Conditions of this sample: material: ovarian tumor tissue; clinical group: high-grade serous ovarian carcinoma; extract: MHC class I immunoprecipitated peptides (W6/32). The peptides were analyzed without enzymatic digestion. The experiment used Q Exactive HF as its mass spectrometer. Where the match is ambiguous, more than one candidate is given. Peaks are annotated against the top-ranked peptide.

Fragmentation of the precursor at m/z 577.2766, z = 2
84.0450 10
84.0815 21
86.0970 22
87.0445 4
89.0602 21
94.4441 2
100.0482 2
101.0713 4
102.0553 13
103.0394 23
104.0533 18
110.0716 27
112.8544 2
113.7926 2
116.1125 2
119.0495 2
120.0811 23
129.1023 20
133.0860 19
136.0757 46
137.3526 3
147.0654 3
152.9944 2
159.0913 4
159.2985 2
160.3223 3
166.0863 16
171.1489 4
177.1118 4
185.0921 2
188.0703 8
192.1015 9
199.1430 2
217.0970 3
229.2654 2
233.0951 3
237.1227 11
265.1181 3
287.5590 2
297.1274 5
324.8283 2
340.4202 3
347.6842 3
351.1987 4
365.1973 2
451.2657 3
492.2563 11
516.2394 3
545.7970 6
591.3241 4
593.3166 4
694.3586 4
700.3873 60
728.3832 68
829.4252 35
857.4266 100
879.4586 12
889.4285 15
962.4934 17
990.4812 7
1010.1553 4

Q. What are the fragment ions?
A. 166.0863 = y1, 297.1274 = y2, 889.4285 = y7, 990.4812 = y8, 265.1181 = b2, 492.2563 = b4, 591.3241 = b5, 728.3832 = b6, 857.4266 = b7, 237.1227 = a2, 700.3873 = a6, 829.4252 = a7, 84.0450 = immonium E-H2O, 102.0553 = immonium E, 104.0533 = immonium M, 110.0716 = immonium H, 120.0811 = immonium F, 136.0757 = immonium Y

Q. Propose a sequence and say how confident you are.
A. YTARVHEMF [very strong, 99%]

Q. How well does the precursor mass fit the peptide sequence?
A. The deviation from the calculated m/z of 577.2766 is 0.0 ppm.

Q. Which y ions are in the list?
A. y1, y2, y7 and y8.